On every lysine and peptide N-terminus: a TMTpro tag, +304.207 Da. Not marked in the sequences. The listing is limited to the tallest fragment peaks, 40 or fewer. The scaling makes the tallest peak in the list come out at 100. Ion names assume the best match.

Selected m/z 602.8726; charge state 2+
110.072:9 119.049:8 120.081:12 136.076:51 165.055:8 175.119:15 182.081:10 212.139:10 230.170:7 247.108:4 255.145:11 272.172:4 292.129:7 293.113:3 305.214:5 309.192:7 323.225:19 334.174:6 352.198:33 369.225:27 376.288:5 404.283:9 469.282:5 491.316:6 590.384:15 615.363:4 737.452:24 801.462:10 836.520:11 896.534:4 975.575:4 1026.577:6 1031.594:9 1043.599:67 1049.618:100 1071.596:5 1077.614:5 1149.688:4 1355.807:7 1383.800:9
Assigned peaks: [(175.119, "y1 +R"), (272.172, "y2 +P"), (369.225, "y3 +P"), (615.363, "y5 +FV"), (801.462, "y7 +SV"), (404.283, "b1 +V"), (491.316, "b2 +S"), (590.384, "b3 +V"), (737.452, "b4 +F"), (836.520, "b5 +V"), (255.145, "y2-NH3"), (352.198, "y3-NH3"), (376.288, "a1"), (334.174, "int(SVF)"), (120.081, "Imm-F"), (305.214, "whole tag")]
Sequence: VSVFVPPR (confidence 99%)
Mods: only the fixed ones
Molecular formula: C51[13C]7H94N12[15N]2O13
Error: +0.5 ppm
Intensity explained: 35%
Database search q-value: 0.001
Measured neutral mass: 1203.731 Da
Order taken from the database: none

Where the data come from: Sample: Homo sapiens. Proteins were subjected to digestion with trypsin. Acquisition was done on Q Exactive HF-X. Fragment peaks have been charge-reduced to 1+ wherever their charge could be determined.